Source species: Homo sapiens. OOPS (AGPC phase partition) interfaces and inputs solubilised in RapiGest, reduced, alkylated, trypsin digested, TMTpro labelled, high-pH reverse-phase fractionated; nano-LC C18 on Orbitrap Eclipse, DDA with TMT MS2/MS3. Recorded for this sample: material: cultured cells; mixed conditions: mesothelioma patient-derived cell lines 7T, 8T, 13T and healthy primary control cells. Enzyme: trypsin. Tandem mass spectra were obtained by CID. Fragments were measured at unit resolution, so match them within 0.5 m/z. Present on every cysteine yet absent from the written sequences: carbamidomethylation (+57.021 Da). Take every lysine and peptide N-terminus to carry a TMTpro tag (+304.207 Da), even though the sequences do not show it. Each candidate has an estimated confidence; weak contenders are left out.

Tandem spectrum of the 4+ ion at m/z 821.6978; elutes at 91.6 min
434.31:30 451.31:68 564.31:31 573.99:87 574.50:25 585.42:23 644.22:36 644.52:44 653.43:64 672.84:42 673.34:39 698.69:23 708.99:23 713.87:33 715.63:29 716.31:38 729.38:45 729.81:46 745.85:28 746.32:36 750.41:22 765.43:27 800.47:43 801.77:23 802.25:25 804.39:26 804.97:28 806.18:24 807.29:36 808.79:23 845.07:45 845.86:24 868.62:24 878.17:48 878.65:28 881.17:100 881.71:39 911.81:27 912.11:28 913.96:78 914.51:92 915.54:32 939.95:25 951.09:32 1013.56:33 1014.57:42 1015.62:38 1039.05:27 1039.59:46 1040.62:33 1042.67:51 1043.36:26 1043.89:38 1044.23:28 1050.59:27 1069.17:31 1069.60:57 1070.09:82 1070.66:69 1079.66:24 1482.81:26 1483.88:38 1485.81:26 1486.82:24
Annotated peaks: none made
Leading candidate: unidentified
Precursor neutral mass: 3282.762 Da